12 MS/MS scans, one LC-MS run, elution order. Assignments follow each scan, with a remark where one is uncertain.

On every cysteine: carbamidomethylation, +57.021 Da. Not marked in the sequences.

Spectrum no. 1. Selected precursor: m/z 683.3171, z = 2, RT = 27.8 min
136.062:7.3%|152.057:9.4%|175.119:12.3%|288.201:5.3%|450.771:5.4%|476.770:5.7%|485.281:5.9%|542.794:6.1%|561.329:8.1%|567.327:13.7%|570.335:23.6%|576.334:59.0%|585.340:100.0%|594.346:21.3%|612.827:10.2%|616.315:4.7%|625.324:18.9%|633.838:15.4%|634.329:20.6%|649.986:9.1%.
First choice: not identified
Precursor neutral mass: 1364.620 Da

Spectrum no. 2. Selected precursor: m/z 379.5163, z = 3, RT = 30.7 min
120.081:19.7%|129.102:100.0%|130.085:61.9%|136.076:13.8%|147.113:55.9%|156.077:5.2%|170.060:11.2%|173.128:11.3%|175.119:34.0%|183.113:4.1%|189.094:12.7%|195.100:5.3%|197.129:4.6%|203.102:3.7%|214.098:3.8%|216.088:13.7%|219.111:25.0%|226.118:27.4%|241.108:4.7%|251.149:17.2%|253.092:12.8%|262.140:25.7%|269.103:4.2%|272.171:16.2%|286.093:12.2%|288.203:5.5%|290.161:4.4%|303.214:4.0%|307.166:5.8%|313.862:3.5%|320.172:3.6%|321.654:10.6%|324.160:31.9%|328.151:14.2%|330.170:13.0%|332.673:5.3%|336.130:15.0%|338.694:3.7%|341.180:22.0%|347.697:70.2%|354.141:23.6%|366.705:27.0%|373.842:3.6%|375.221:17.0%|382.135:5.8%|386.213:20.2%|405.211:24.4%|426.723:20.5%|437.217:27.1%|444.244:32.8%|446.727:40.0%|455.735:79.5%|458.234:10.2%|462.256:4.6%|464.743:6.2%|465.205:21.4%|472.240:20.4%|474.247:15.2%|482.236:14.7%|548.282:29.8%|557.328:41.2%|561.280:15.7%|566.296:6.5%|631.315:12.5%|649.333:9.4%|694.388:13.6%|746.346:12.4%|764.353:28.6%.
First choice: KTDHLS[Phospho]LDK [confident, 99%]
Molecular formula: C45H78N13O19P | Cleavages seen: 4 of 8 | From protein: Arf-GAP with SH3 domain, ANK repeat and PH domain-containing protein 1 (ASAP1, Q9ULH1) | Taxon: Homo sapiens | Precursor neutral mass: 1135.527 Da | Order taken from the database: K1-H4, L5-S6
Assignments:
147.113	y1
262.140	y2
375.221	y3
328.151	y5^2+
482.236	b4
129.102	y1-H2O
130.085	y1-NH3
444.244	y4-H3PO4
557.328	y5-H3PO4
694.388	y6-H3PO4
347.697	y6-H3PO4^2+
405.211	y7-H3PO4^2+
455.735	y8-H3PO4^2+
465.205	b4-NH3
332.673	b6-H3PO4^2+
446.727	b8-H3PO4^2+
373.842	precursor-NH3^3+
251.149	HL internal
253.092	DH internal
336.130	TDH-H2O internal
354.141	TDH internal

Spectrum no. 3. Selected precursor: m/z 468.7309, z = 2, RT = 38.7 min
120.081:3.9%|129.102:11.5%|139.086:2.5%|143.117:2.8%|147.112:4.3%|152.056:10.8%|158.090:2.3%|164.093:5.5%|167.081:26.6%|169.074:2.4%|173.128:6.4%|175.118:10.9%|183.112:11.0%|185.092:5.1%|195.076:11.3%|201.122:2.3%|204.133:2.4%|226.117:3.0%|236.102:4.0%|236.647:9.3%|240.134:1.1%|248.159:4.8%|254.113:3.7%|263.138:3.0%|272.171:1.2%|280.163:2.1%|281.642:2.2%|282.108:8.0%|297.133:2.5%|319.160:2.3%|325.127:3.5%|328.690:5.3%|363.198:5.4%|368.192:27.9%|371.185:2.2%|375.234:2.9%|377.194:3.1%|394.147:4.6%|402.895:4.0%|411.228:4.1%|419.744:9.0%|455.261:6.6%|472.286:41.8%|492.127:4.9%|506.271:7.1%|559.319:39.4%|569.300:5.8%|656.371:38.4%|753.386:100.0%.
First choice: LS[Phospho]PSPSLR [fairly confident, 95%]
Molecular formula: C37H66N11O15P | Cleavages seen: 5 of 7 | From protein: Zinc finger CCCH domain-containing protein 13 (ZC3H13, Q5T200) | Taxon: Homo sapiens | Precursor neutral mass: 935.447 Da | Order taken from the database: L1-S2, S6-L7
Assignments:
175.118	y1
375.234	y3
472.286	y4
236.647	y4^2+
559.319	y5
280.163	y5^2+
656.371	y6
328.690	y6^2+
158.090	y1-NH3
455.261	y4-NH3
363.198	y7-H3PO4^2+
183.112	b2-H3PO4
419.744	precursor-H3PO4^2+

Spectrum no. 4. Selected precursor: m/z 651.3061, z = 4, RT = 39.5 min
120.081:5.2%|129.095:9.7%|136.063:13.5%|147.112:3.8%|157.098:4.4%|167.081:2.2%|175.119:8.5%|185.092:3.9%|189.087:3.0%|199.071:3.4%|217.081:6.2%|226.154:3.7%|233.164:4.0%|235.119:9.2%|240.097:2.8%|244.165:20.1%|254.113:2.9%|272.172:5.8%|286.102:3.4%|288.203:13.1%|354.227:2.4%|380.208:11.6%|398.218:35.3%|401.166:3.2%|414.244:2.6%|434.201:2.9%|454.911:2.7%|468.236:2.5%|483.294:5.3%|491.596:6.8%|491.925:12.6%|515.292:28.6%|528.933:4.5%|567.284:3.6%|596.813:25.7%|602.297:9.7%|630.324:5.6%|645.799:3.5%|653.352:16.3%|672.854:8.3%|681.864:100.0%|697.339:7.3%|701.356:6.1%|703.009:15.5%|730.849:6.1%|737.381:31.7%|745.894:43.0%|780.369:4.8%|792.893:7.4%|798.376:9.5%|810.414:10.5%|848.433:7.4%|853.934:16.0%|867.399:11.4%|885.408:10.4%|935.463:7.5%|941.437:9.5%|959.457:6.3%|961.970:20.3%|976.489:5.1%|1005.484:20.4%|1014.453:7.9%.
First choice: LFHPSSESEQGLTRPHADTGS[Phospho]IR [fairly confident, 85%] or LFHPSSESEQGLTRPHADT[Phospho]GSIR [doubtful, 10%]
Molecular formula: C107H169N34O40P | Cleavages seen: 8 of 22 | From protein: Phospholipase D1 (PLD1, Q13393) | Taxon: Homo sapiens | Precursor neutral mass: 2601.195 Da | Order taken from the database: L1-H3, P4-E7, G11-L12, T13-S21
Assignments, assuming the first:
175.119	y1
288.203	y2
645.799	y11^2+
730.849	y13^2+
398.218	b3
798.376	b7
885.408	b8
1014.453	b9
414.244	y4-H3PO4
515.292	y5-H3PO4
630.324	y6-H3PO4
701.356	y7-H3PO4
935.463	y9-H3PO4
468.236	y9-H3PO4^2+
596.813	y11-H3PO4^2+
653.352	y12-H3PO4^2+
681.864	y13-H3PO4^2+
745.894	y14-H3PO4^2+
810.414	y15-H3PO4^2+
853.934	y16-H3PO4^2+
961.970	y18-H3PO4^2+
1005.484	y19-H3PO4^2+
380.208	b3-H2O
780.369	b7-H2O
867.399	b8-H2O
434.201	b8-H2O^2+
233.164	a2
157.098	PS-CO internal
167.081	PS-H2O internal
185.092	PS internal
189.087	SE-CO internal
199.071	SE-H2O internal
217.081	SE internal
235.119	HP internal
401.166	PSSE internal
120.081	imm. F

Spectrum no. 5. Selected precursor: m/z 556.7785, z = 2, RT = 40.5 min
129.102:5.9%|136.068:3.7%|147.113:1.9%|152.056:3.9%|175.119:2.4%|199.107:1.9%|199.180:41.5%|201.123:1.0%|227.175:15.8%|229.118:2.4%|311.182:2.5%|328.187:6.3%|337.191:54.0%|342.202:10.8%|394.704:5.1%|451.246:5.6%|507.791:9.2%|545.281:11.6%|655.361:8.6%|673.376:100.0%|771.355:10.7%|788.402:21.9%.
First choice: no peptide assigned
Precursor neutral mass: 1111.542 Da

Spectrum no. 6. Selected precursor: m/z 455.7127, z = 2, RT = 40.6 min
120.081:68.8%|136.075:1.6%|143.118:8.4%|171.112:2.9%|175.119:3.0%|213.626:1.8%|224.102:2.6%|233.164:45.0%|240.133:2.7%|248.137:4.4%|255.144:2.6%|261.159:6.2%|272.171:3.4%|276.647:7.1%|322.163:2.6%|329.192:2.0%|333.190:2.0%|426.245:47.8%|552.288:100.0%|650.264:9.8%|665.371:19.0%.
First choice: AGLY[Phospho]PGPR [fairly confident, 85%]
Molecular formula: C38H60N11O13P | Cleavages seen: 4 of 7 | From protein: T-box transcription factor TBX21 (TBX21, Q9UL17) | Taxon: Homo sapiens | Precursor neutral mass: 909.411 Da | Order taken from the database: A1-Y4
Assignments:
175.119	y1
272.171	y2
329.192	y3
426.245	y4
213.626	y4^2+
255.144	y2-NH3
136.075	imm. Y

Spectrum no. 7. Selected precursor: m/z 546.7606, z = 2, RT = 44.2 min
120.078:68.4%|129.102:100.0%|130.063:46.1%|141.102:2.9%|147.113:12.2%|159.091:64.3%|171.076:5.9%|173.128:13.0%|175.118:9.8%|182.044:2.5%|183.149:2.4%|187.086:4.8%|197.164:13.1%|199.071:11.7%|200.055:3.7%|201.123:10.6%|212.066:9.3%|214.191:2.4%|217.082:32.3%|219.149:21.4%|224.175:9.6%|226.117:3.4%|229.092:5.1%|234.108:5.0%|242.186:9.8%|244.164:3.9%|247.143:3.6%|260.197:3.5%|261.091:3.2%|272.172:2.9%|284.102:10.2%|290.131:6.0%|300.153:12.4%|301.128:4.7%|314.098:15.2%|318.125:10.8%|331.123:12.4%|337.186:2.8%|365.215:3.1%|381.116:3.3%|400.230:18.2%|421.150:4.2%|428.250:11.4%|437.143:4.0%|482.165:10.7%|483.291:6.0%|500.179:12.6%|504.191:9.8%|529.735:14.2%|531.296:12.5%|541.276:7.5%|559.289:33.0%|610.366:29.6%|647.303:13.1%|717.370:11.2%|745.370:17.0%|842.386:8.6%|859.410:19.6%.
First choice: not identified
Precursor neutral mass: 1091.507 Da

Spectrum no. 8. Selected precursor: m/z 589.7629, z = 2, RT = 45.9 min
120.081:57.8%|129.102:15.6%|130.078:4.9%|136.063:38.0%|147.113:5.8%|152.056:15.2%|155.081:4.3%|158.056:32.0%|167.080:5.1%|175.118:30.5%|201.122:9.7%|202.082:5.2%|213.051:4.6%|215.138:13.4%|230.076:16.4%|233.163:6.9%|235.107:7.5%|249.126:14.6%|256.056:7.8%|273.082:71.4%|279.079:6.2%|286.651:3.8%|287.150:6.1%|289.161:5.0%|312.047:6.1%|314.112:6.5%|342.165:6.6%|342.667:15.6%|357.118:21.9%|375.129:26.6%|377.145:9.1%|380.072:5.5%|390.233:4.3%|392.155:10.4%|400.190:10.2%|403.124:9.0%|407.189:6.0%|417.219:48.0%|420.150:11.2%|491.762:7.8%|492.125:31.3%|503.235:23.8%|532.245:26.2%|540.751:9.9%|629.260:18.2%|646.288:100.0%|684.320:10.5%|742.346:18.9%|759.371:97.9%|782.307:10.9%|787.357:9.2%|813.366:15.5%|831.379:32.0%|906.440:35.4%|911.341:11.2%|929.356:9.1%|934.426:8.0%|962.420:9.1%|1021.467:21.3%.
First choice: unassigned
Precursor neutral mass: 1177.511 Da

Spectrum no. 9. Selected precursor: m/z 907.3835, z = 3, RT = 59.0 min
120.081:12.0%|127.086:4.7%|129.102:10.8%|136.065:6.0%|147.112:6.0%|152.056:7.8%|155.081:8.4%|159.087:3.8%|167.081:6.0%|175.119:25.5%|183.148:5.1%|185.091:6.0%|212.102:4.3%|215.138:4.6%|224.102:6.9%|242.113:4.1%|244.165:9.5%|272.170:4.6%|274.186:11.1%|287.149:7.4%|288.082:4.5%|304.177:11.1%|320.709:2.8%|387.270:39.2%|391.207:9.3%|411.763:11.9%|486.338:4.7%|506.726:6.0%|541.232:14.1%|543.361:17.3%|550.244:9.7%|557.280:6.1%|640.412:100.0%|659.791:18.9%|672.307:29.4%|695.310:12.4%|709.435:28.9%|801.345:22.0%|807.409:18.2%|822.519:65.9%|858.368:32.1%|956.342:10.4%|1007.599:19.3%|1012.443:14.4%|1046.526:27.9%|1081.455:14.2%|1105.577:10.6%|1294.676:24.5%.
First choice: FRSPS[Phospho]DEGPGSMGDDGQLS[Phospho]PGVLVR [leaning, 75%] or FRS[Phospho]PSDEGPGSMGDDGQLS[Phospho]PGVLVR [doubtful, 20%]
From protein: Mitogen-activated protein kinase kinase kinase kinase 1 (MAP4K1, Q92918) | Taxon: Homo sapiens | Precursor neutral mass: 2719.129 Da
Assignments, assuming the first:
175.119	y1
274.186	y2
387.270	y3
486.338	y4
543.361	y5
640.412	y6
320.709	y6^2+
807.409	y7
1105.577	y10
304.177	b2
391.207	b3
956.342	b8
709.435	y7-H3PO4
822.519	y8-H3PO4
411.763	y8-H3PO4^2+
1007.599	y10-H3PO4
1294.676	y13-H3PO4
287.149	b2-NH3
557.280	b5-H3PO4
672.307	b6-H3PO4
801.345	b7-H3PO4
858.368	b8-H3PO4
1012.443	b10-H3PO4
506.726	b10-H3PO4^2+
550.244	b11-H3PO4^2+
127.086	GP-CO internal
155.081	GP internal
167.081	SP-H2O internal
185.091	SP internal
212.102	GPG internal
224.102	PGS-H2O internal
242.113	PGS internal
288.082	GDD internal
120.081	imm. F

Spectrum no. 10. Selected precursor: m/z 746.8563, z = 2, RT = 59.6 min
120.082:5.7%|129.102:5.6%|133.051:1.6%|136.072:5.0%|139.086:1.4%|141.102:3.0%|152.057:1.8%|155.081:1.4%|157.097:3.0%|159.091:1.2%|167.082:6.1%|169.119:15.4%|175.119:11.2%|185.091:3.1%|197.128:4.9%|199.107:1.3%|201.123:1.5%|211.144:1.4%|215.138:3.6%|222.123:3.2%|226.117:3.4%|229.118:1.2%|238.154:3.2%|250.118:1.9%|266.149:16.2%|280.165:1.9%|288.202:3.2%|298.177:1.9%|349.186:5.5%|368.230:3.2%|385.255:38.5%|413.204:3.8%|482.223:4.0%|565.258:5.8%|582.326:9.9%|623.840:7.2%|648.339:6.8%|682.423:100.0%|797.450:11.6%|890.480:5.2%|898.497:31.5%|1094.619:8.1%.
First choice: unassigned
Precursor neutral mass: 1491.698 Da

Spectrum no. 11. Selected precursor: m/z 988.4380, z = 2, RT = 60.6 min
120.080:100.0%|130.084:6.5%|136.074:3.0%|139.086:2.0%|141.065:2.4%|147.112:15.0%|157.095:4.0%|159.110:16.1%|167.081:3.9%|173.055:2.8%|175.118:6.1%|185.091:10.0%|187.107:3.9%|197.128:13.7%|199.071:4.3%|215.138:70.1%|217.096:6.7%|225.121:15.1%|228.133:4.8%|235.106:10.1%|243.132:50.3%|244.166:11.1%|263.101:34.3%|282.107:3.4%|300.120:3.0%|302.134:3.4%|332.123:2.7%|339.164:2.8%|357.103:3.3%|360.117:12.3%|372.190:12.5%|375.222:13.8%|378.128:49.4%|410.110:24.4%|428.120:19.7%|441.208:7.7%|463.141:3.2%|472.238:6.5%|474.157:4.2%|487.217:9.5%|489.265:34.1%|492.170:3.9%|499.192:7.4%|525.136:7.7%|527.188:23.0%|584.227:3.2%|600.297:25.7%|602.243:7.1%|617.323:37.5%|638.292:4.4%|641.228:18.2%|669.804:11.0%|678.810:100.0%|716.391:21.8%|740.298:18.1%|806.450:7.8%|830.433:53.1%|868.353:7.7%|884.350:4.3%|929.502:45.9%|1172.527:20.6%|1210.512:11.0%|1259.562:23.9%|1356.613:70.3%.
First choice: ELFDDPSY[Phospho]VNVQNLDK [confident, 99%]
Molecular formula: C84H127N20O33P | Cleavages seen: 11 of 15 | From protein: SHC-transforming protein 1 (SHC1, P29353) | Taxon: Homo sapiens | Precursor neutral mass: 1974.861 Da | Order taken from the database: E1-L2, F3-D5, L14-D15
Assignments:
147.112	y1
375.222	y3
489.265	y4
617.323	y5
716.391	y6
830.433	y7
929.502	y8
1172.527	y9
1259.562	y10
1356.613	y11
678.810	y11^2+
243.132	b2
472.238	y4-NH3
600.297	y5-NH3
669.804	y11-H2O^2+
225.121	b2-H2O
372.190	b3-H2O
487.217	b4-H2O
602.243	b5-H2O
215.138	a2
157.095	PS-CO internal
167.081	PS-H2O internal
185.091	PS internal
228.133	VQ internal
235.106	FD-CO internal
263.101	FD internal
282.107	DPS-H2O internal
300.120	DPS internal
378.128	FDD internal
410.110	PSY[Phospho]-H2O internal
428.120	PSY[Phospho] internal
527.188	PSY[Phospho]V internal
641.228	PSY[Phospho]VN internal
740.298	PSY[Phospho]VNV internal
120.080	imm. F
136.074	imm. Y

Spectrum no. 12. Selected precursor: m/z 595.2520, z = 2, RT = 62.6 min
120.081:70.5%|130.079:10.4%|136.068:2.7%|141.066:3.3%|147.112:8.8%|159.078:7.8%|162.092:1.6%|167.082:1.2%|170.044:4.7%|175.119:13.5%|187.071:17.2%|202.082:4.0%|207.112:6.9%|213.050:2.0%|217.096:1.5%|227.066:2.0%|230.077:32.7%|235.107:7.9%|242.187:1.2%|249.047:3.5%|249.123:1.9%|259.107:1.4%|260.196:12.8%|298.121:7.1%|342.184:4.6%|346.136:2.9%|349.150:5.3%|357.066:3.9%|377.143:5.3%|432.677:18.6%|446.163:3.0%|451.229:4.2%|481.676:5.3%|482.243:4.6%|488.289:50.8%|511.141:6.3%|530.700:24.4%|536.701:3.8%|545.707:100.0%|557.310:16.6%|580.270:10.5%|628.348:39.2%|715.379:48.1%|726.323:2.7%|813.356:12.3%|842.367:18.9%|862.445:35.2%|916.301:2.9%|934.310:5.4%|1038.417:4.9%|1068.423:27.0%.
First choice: no reliable match
Precursor neutral mass: 1188.489 Da

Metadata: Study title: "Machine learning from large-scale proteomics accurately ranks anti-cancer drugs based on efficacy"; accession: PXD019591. The material is from Homo sapiens. Sample conditions: material: cancer cell line. Proteolytic enzyme: trypsin. Note that the instrument was Q Exactive Plus.